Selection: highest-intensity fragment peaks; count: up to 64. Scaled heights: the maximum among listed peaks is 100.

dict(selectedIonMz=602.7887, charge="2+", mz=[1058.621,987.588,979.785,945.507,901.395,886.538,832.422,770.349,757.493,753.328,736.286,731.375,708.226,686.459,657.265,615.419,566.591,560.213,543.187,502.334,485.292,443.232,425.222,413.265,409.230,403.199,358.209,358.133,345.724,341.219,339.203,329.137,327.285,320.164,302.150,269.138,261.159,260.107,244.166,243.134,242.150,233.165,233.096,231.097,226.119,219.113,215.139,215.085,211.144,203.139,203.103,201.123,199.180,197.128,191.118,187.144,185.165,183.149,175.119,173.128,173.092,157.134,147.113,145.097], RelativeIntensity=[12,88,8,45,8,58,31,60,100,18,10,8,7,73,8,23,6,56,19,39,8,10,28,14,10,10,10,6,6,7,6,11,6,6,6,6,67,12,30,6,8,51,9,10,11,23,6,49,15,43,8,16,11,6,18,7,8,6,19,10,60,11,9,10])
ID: MQDNAPLMTAL
Posterior probability: 99%
Modifications: none
Molecular formula: C50H85N13O17S2
Backbone bonds with an ion: 6 of 10
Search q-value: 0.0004
Protein: Signal recognition particle receptor subunit alpha (Srpra, Q9DBG7)
Position in protein: 523-533
Measured neutral mass: 1203.563 Da
Stretches of unproven order: M1-Q2, D3-A5, A10-L11
Ions assigned: 770.349 -> b7; 560.213 -> b5; 203.139 -> y2; 543.187 -> b5-NH3; 753.328 -> b7-NH3; 260.107 -> b2; 657.265 -> b6; 901.395 -> b8

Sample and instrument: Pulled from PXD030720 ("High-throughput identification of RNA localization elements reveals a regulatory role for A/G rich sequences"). Derived from Mus musculus. The proteins underwent trypsin digestion. What were the spectra measured on? Q Exactive HF. The peak lists were processed by MaxQuant, which moves fragments of known charge to their 1+ m/z.